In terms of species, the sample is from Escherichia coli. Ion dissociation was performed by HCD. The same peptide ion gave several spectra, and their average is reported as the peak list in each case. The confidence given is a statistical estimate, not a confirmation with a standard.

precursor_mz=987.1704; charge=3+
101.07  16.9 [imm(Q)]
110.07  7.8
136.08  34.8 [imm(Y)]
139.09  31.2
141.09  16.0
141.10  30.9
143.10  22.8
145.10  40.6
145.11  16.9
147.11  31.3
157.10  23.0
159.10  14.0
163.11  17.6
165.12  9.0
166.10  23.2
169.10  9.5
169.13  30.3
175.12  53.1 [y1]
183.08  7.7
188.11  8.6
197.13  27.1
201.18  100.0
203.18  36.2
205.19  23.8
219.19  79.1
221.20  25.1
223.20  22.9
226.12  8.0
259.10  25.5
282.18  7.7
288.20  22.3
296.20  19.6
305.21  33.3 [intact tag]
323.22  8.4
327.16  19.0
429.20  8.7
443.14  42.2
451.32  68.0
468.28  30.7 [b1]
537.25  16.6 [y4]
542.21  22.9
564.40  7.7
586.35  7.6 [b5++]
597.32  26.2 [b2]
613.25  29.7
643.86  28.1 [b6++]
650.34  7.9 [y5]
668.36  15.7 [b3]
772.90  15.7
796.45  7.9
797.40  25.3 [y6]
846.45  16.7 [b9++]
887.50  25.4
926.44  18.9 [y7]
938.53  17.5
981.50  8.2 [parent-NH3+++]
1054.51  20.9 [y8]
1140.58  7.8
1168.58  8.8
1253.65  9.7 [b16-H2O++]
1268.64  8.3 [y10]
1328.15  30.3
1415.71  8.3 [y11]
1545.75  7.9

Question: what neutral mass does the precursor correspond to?
2958.489 Da, found by subtracting 1.00728 from the m/z and multiplying the difference by 3.

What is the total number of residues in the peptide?
Residue count: 19.

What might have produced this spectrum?
1. (itraq8)-YEAAK(itraq8)DEEFTLQEFLTTC(cam)R, confident, 99%

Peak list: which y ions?
y1, y4, y5, y6, y7, y8, y10 and y11.

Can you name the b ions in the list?
b1, b2, b3, b5, b6 and b9.